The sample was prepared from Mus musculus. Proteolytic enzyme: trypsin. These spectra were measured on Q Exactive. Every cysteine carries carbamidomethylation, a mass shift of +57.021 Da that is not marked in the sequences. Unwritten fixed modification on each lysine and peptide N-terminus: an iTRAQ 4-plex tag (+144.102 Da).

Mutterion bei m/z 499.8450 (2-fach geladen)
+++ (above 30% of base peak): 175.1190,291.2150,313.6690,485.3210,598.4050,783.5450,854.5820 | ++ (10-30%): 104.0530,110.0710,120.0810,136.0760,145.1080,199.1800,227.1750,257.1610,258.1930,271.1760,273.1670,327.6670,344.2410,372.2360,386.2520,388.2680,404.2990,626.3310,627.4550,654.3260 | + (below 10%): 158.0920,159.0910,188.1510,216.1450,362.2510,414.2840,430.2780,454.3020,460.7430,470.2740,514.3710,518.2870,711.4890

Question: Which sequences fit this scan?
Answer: AGVLLLLR, almost certain, 99%

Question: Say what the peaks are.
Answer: 145.1080 = intact tag; 158.0920 = y1-NH3; 175.1190 = y1; 188.1510 = a1; 216.1450 = b1; 271.1760 = y2-NH3; 273.1670 = b2; 344.2410 = a3; 372.2360 = b3; 485.3210 = b4; 514.3710 = y4; 598.4050 = b5; 627.4550 = y5; 711.4890 = b6; 783.5450 = y7

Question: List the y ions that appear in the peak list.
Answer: y1, y4, y5 and y7.

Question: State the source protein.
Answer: Thioredoxin domain-containing protein 16 (Txndc16, Q7TN22), residues 302 to 309.